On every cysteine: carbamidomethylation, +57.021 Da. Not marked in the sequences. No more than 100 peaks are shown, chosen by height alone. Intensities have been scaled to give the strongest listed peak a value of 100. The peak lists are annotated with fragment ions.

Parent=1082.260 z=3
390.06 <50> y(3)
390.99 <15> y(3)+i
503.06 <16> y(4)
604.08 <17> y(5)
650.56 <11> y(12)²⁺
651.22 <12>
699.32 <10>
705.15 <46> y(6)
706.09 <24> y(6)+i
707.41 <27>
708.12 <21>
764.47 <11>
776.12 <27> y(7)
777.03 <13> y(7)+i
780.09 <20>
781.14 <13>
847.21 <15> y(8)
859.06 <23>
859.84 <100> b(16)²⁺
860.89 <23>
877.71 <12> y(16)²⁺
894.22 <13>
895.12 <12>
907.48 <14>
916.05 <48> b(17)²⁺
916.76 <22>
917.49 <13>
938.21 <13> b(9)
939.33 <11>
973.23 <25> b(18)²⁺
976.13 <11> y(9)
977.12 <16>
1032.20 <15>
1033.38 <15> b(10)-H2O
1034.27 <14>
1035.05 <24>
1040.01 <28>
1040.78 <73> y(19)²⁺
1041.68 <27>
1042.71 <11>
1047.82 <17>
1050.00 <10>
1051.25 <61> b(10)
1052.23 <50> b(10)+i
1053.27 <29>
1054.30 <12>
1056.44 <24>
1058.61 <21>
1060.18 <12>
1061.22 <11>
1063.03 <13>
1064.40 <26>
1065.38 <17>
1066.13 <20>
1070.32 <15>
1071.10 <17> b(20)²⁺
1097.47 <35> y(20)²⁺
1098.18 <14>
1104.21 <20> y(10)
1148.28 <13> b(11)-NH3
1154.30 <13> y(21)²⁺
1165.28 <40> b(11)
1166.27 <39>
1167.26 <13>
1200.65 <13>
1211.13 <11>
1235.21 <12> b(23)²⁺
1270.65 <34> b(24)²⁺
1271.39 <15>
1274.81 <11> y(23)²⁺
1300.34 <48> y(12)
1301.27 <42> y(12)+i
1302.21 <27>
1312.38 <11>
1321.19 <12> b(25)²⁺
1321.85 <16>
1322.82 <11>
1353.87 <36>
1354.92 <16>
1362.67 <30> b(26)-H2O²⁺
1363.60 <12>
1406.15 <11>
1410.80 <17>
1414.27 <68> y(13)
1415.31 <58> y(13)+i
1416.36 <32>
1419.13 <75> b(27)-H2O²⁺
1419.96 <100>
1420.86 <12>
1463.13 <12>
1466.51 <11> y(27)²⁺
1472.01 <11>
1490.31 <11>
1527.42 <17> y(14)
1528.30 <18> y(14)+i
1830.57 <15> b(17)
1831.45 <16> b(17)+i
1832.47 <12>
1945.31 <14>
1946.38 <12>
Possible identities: {"ISLSPAQQLLNPVEQVLNPVQEAATTISQR": "secure, 99%"}
Mods: none
Elemental formula: C141H238N40O47
Monoisotopic mass: 3243.7463 Da
Explained intensity: 53%
Cleavages seen: 17 of 29
Precursor neutral mass: 3243.758 Da
Order not shown by the fragments: I1-L3, S4-Q7, Q8-L9, P12-E14, Q15-V16, P19-V20, S28-R30

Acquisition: Cleaved with trypsin. Fragmentation was done with CID. Fragment tolerance: 0.5 m/z.